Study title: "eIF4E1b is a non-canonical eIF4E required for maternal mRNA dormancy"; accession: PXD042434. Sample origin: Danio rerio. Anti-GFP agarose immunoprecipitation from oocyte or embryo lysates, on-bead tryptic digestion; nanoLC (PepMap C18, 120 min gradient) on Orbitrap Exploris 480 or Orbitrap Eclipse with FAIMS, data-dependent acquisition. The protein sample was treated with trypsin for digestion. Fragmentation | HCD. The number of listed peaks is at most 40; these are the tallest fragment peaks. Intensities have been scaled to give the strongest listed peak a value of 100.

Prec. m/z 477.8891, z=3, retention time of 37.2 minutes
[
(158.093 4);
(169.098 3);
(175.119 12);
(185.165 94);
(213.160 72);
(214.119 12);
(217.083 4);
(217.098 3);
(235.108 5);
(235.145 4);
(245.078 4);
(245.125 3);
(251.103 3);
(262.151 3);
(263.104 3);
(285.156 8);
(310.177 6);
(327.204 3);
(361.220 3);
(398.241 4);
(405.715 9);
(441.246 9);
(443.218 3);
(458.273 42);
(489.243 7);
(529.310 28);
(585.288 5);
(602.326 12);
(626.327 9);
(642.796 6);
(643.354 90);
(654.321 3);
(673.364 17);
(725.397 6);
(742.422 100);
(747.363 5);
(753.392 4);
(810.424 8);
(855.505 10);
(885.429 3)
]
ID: FDETEHALANER (fairly high)
Molecular formula: C60H90N18O23 | Calculated mass: 1430.6426 Da | Precursor mass error: +2.0 ppm | Backbone bonds with an ion: 7 of 11 | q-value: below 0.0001 | Protein match: Probable ATP-dependent RNA helicase DDX46 (ddx46, Q4TVV3) | Position in protein: 748-759 | Protein's organism: Danio rerio | Residues the ladder does not order: E3-E5, A9-E11
Explained peaks: y1 175.12, y4 489.24, y4++ 245.13, y5 602.33, y6 673.36, y7 810.42, y7++ 405.72, y11++ 642.80, b2 263.10, y1-NH3 158.09, a2 235.11
Probable second peptide in the scan: VLVNAPVSR, 2+, precursor 477.79. Ions: b2 213.16, y2 262.15, y3 361.22, y4 458.27, y5 529.31, y6 643.35, y7 742.42, y8 855.51